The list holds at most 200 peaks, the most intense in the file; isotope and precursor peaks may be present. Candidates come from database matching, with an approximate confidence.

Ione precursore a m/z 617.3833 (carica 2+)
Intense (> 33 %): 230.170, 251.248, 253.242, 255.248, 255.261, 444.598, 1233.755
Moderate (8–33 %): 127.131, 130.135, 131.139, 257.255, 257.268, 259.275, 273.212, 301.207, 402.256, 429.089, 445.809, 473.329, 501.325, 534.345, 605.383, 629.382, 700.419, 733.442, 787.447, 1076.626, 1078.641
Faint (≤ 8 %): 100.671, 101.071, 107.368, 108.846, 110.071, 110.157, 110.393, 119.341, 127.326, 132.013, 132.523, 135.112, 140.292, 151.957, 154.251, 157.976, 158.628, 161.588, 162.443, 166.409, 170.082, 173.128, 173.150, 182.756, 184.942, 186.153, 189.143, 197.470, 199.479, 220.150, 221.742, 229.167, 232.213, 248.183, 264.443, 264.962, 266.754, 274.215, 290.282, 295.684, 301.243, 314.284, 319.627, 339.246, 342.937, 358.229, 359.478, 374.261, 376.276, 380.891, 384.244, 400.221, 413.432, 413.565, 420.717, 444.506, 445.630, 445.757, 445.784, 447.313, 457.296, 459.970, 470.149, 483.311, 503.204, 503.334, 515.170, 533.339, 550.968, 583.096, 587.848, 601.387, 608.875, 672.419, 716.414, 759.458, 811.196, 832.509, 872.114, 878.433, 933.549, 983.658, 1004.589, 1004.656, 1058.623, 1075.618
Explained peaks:
* 101.071 = imm. Q
* 127.131 = tag reporter
* 130.135 = tag reporter
* 131.139 = tag reporter
* 230.170 = cleaved tag
* 273.212 = a1
* 274.215 = a1 isotope
* 301.207 = b1
* 374.261 = a2
* 376.276 = y1
* 384.244 = b2-H2O
* 400.221 = int(TVQA)
* 402.256 = b2
* 447.313 = y2
* 473.329 = a3
* 483.311 = b3-H2O
* 501.325 = b3
* 534.345 = y3
* 601.387 = a4
* 605.383 = y4
* 608.875 = parent-NH3++
* 629.382 = b4
* 700.419 = b5
* 716.414 = y5-NH3
* 733.442 = y5
* 759.458 = a6
* 787.447 = b6
* 832.509 = y6
* 933.549 = y7
* 1233.755 = parent
Peptide: [+229.1629]-ATVQASAK[+229.1629] (99%)
PTMs: a TMT 6/10/11-plex tag on the N-terminus and a TMT 6/10/11-plex tag on K8; Elemental formula: C48[13C]8H98N12[15N]2O16; Precursor error: +2.1 ppm; Bond coverage: 7 of 7; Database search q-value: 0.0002; Source protein: Small ribosomal subunit protein mS31 (A0A3Q2DGW0); Position in protein: 133-140; Precursor neutral mass: 1232.752 Da; Residues the ladder does not order: none

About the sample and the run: The sample was obtained from Cyprinodon variegatus. Sample conditions: run type: fraction series; material: liver; sex: male; TMT mix: 5 ethinyl estradiol 100 ng/L pools and 5 solvent control (DMSO) pools; time: 7 days exposure. Protein cleavage by trypsin. Tandem mass spectra were obtained on LTQ Orbitrap Elite.